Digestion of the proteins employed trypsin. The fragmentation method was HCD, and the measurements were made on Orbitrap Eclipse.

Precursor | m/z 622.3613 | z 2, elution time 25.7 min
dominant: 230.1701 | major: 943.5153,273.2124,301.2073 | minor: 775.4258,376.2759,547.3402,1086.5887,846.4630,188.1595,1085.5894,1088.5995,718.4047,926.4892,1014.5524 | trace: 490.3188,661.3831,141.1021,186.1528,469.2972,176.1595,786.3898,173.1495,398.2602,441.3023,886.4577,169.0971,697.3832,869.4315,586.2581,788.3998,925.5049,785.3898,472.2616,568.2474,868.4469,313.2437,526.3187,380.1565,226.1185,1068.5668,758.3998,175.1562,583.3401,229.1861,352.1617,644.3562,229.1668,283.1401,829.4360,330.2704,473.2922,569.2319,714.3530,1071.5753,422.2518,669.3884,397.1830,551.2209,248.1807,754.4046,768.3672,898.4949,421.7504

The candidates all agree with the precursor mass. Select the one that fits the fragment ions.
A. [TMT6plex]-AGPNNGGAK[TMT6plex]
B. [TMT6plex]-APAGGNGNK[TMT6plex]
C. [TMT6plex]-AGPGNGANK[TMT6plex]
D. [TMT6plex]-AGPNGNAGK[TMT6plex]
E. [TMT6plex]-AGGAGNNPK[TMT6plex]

B - [TMT6plex]-APAGGNGNK[TMT6plex]. Matched b and y ions by option: 5 for A, 17 for B, 7 for C, 5 for D and 5 for E.

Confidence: 0.99
Labelled peaks: 141.1021 PA-CO internal; 169.0971 PA internal; 226.1185 PAG internal; 230.1701 cleaved tag; 273.2124 a1; 283.1401 PAGG internal; 301.2073 b1; 376.2759 y1; 397.1830 PAGGN internal; 398.2602 b2; 441.3023 a3; 469.2972 b3; 472.2616 y8^2; 473.2922 y2-NH3; 490.3188 y2; 526.3187 b4; 547.3402 y3; 583.3401 b5; 644.3562 y4-NH3; 661.3831 y4; 669.3884 a6; 697.3832 b6; 718.4047 y5; 754.4046 b7; 758.3998 y6-NH3; 775.4258 y6; 829.4360 y7-NH3; 846.4630 y7; 868.4469 b8; 926.4892 y8-NH3; 943.5153 y8